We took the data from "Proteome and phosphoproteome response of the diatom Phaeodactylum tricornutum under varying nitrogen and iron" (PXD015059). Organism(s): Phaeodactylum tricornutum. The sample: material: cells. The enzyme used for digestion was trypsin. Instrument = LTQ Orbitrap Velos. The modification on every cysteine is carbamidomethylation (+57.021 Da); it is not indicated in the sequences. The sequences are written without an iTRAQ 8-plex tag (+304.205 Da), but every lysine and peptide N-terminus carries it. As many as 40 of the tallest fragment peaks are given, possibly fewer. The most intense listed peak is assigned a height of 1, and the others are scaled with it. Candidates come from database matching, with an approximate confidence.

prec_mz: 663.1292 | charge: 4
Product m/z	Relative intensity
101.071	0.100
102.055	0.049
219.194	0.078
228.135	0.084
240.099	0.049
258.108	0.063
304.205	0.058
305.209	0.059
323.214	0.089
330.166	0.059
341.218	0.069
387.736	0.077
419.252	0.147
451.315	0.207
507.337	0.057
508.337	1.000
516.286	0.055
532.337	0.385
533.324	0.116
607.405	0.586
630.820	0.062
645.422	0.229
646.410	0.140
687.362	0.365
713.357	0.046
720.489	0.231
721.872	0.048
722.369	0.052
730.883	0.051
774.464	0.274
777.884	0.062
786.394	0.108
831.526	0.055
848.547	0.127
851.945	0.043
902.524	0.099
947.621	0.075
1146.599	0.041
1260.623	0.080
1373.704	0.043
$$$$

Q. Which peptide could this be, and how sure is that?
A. NILQ[+0.9840]QEDNLSEIVQLVGK [secure]

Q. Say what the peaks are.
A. 508.34 = y_2, 607.41 = y_3, 532.34 = b_2, 774.46 = b_4, 720.49 = y_4, 645.42 = b_3, 451.32 = y_1, 419.25 = b_1, 848.55 = y_5, 101.07 = imm. Q, 902.52 = b_5, 228.14 = int. NL, 1260.62 = b_8, 947.62 = y_6, 341.22 = int. IVQ, 258.11 = int. Q[+0.9840]Q, 305.21 = whole tag, 330.17 = int. LSE, 304.21 = y_3²⁺, 831.53 = y_5-NH3, 102.06 = imm. E, 1373.70 = b_9, 1146.60 = b_7

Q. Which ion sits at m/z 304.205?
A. mz=304.205; ion=y_3²⁺; description=the last 3 residues (VGK), charge 2+

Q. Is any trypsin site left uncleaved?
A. None present.